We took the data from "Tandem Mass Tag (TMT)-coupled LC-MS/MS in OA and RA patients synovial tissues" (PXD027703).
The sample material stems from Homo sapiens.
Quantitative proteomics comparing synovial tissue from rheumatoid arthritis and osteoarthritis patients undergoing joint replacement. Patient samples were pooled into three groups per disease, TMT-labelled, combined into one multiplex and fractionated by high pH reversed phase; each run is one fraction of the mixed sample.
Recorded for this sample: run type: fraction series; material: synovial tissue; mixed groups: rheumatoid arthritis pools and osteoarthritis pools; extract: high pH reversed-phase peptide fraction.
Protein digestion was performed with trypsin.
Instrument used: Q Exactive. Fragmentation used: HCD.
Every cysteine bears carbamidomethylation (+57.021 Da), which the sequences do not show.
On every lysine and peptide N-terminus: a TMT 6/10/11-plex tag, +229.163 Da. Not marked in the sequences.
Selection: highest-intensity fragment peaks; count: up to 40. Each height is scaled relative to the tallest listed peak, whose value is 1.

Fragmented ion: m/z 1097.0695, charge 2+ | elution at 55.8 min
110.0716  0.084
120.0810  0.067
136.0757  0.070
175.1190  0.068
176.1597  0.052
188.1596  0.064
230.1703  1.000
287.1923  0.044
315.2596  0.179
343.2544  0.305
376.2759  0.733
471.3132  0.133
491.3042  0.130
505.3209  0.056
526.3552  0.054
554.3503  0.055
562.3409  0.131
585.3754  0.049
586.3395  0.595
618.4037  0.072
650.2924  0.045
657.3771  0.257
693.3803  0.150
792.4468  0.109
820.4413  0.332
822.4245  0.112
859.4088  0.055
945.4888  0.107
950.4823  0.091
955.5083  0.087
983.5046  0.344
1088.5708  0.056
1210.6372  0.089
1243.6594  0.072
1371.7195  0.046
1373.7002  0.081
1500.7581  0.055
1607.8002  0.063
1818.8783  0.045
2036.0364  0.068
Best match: LQDAYYIFQEMADK
Confidence: 0.99
Molecular formula: C95[13C]8H155N19[15N]2O29S | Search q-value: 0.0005 | From protein: Coatomer subunit epsilon (COPE, O14579) | Residues: 198-211 | Taxon: Homo sapiens | Measured neutral mass: 2192.124 Da | Residues whose order the peaks leave open: I7-F8
Matched peaks: 376.2759 [y1], 491.3042 [y2], 562.3409 [y3], 693.3803 [y4], 822.4245 [y5], 950.4823 [y6], 1210.6372 [y8], 1373.7002 [y9], 1607.8002 [y11], 343.2544 [b1], 471.3132 [b2], 586.3395 [b3], 657.3771 [b4], 820.4413 [b5], 983.5046 [b6], 1243.6594 [b8], 1371.7195 [b9], 1500.7581 [b10], 315.2596 [a1], 792.4468 [a5], 955.5083 [a6], 120.0810 [Imm-F], 136.0757 [Imm-Y], 230.1703 [tag ion]